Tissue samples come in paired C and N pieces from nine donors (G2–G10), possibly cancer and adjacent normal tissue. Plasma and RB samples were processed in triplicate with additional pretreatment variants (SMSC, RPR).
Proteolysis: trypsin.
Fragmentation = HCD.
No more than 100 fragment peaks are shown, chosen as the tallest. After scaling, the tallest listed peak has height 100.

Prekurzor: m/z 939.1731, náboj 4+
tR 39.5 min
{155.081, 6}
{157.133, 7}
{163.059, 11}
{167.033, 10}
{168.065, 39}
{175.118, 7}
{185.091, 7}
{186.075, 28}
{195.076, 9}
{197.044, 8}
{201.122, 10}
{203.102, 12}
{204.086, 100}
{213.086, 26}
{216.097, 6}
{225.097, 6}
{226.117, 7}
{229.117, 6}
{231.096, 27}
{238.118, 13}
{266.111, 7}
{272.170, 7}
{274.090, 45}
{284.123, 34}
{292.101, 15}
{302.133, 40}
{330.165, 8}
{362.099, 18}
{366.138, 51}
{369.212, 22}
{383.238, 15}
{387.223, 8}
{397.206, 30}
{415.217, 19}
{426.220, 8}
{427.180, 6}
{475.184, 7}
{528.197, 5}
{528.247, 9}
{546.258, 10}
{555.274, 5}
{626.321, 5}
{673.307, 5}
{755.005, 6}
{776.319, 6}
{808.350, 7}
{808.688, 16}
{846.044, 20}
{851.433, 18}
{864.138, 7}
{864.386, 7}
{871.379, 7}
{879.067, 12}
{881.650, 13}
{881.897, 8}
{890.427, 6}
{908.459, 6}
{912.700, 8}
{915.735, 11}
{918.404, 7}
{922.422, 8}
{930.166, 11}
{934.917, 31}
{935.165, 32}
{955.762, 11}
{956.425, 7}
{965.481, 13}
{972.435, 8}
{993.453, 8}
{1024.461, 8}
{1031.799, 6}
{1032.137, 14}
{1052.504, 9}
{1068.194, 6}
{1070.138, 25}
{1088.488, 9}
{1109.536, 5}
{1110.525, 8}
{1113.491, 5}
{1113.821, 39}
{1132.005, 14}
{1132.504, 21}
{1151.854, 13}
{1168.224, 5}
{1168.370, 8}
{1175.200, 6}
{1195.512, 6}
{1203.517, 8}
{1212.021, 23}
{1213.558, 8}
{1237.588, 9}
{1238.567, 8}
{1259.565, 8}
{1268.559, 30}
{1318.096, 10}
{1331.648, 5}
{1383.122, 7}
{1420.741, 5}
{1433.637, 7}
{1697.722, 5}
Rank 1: ETAIMDDLTEVLC(+57.02)SGAGGVHSGGSGDGAGSGGPGAQN(+0.98)HVK, 0.85; ETAIMDDLTEVLC(+57.02)SGAGGVHSGGSGDGAGSGGPGAQ(+0.98)NHVK, 0.10
Molecular formula: C151H241N47O61S2
Calculated mass: 3752.6642 Da
Precursor error: -0.3 ppm
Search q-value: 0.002
Peaks accounted for (best match): y3 (383.238), y5 (626.321), y8 (851.433), y8^2 (426.220), y9 (908.459), y10 (965.481), y11 (1052.504), y12 (1109.536), y12^2 (555.274), y14 (1237.588), y24^2 (1024.461), y26^2 (1088.488), y27^2 (1132.005), y27^3 (755.005), y28^2 (1212.021), y28^3 (808.350), y29^2 (1268.559), y29^3 (846.044), y30^2 (1318.096), y30^3 (879.067), y32^3 (955.762), y33^3 (993.453), y34^3 (1031.799), y35^3 (1070.138), y36^3 (1113.821), y38^3 (1175.200), y38^4 (881.650), b2 (231.096), b3 (302.133), b4 (415.217), b5 (546.258), b7 (776.319), b12 (1331.648), y28-NH3^2 (1203.517), y29-H2O^2 (1259.565), b2-H2O (213.086), b3-H2O (284.123), b4-H2O (397.206), b5-H2O (528.247), b8-H2O (871.379), b9-H2O (972.435), a2 (203.102), a4 (387.223), parent-NH3^4 (934.917), GP internal (155.081), DL-CO internal (201.122), SGA internal (216.097), HS internal (225.097), PGA internal (226.117), DL internal (229.117), DLT internal (330.165), MDD internal (362.099), IMDD internal (475.184), y28^3 M+1 (808.688), y38^4 M+1 (881.897), parent-NH3^4 M+1 (935.165), y34^3 M+1 (1032.137), y27^2 M+1 (1132.504)